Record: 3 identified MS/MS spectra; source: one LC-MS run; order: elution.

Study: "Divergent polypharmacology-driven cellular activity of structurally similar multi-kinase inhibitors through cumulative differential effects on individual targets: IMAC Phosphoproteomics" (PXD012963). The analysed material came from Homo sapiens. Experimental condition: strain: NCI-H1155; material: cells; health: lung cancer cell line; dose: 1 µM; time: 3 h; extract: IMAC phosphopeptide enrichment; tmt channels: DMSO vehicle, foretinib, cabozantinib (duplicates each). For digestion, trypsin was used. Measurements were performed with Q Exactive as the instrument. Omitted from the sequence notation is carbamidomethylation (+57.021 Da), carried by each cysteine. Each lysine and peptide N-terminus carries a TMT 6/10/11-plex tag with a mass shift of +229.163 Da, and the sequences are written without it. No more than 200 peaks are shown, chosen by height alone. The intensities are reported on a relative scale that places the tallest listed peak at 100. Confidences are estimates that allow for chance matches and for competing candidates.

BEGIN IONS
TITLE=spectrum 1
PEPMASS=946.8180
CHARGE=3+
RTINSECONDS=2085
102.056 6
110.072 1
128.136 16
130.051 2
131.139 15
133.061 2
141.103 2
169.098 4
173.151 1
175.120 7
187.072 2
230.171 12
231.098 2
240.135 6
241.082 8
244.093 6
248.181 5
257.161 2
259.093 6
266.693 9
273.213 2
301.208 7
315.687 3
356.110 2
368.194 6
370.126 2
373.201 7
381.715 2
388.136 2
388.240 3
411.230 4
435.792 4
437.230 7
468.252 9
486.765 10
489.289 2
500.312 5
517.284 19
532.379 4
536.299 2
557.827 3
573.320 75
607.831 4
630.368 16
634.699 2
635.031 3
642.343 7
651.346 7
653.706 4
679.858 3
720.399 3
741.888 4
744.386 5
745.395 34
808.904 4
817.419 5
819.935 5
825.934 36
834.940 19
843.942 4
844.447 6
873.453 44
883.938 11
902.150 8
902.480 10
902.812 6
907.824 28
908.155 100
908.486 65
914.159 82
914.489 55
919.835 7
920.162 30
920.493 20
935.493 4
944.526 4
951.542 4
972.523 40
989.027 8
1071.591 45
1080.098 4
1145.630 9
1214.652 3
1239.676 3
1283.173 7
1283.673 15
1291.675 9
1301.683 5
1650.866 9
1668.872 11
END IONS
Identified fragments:
175.120	y1 +R
532.379	y2 +K
266.693	y2(2+)
411.230	y4(2+) +CE
935.493	y5 +N
468.252	y5(2+)
1145.630	y7 +PI
573.320	y7(2+)
301.208	b1 +A
388.240	b2 +S
517.284	b3 +E
630.368	b4 +I
745.395	b5 +D
873.453	b6 +Q
972.523	b7 +V
1071.591	b8 +V
1239.676	b10 +PA
1214.652	y8-98
607.831	y8-98(2+)
1301.683	y9-98
651.346	y9-98(2+)
1668.872	y13-98
834.940	y13-98(2+)
1283.173	b20-98(2+)
273.213	a1
489.289	a3
944.526	a7
141.103	int. PA-28
169.098	int. PA
240.135	int. PAA
244.093	int. DQ
368.194	int. PAAQ
102.056	imm(E)
230.171	cleaved tag
128.136	reporter ion
131.139	reporter ion
1283.673	b20-98(2+) iso1
Sequences that fit:
* ASEIDQVVPAAQSS[Phospho]PINCEKR via the M+1 peak (98%)
Mods: phosphorylation on S14; Monoisotopic mass: 2836.4196 Da; Matched intensity: 44%; Protein match: Ubiquitin carboxyl-terminal hydrolase 1 (USP1, O94782); Order taken from the database: P9-A10, A11-S14, P15-I16, C18-E19

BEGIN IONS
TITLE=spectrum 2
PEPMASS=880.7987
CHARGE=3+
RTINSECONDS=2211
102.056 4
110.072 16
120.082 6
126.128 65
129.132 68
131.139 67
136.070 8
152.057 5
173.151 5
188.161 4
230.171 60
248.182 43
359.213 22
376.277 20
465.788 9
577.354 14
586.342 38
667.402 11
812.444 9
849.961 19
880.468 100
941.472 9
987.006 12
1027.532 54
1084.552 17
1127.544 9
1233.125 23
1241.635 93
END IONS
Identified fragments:
376.277	y1 +K
667.402	y3 +YQ
577.354	y5(2+) +EK
849.961	y10(2+)
1027.532	y13(2+) +PEE
1084.552	y14(2+) +N
359.213	b1 +E
586.342	b3 +LN
812.444	b5 +PE
941.472	b6 +E
1127.544	b8 +GE
987.006	b13(2+)
880.468	precursor(3+)
102.056	imm(E)
230.171	cleaved tag
126.128	reporter ion
129.132	reporter ion
131.139	reporter ion
Sequences that fit:
* ELNPEEGEMVEEKYQK via the M+1 peak (99%)
Mods: only the fixed ones; Monoisotopic mass: 2638.3769 Da; Matched intensity: 74%; Protein match: Microtubule-actin cross-linking factor 1, isoforms 6/7 (MACF1, O94854); Order taken from the database: P4-E5, G7-E8, M9-E11, E12-K13, Y14-Q15

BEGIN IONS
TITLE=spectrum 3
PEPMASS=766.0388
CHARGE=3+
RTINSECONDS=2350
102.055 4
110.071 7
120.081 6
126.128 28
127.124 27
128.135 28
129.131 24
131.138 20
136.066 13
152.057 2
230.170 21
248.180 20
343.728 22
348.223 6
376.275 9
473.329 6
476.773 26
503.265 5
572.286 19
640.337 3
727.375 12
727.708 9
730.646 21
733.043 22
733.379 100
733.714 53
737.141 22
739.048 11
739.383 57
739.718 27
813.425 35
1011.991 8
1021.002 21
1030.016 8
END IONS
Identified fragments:
376.275	y1 +K
348.223	y3(2+) +YR
476.773	y5(2+) +QE
813.425	y11(2+)
503.265	b3 +GSE
572.286	b4-98
733.043	precursor-98(3+)
102.055	imm(E)
120.081	imm(F)
230.170	cleaved tag
126.128	reporter ion
127.124	reporter ion
128.135	reporter ion
129.131	reporter ion
131.138	reporter ion
733.379	precursor-98(3+) iso1
733.714	precursor-98(3+) iso2
Sequences that fit:
* GSES[Phospho]PNSFLDQEYRK via the M+1 peak (85%)
Mods: phosphorylation on S4; Monoisotopic mass: 2294.0986 Da; Matched intensity: 62%; Protein match: Connector enhancer of kinase suppressor of ras 2 (CNKSR2, Q8WXI2); Order taken from the database: G1-E3, P5-D10, Q11-E12, Y13-R14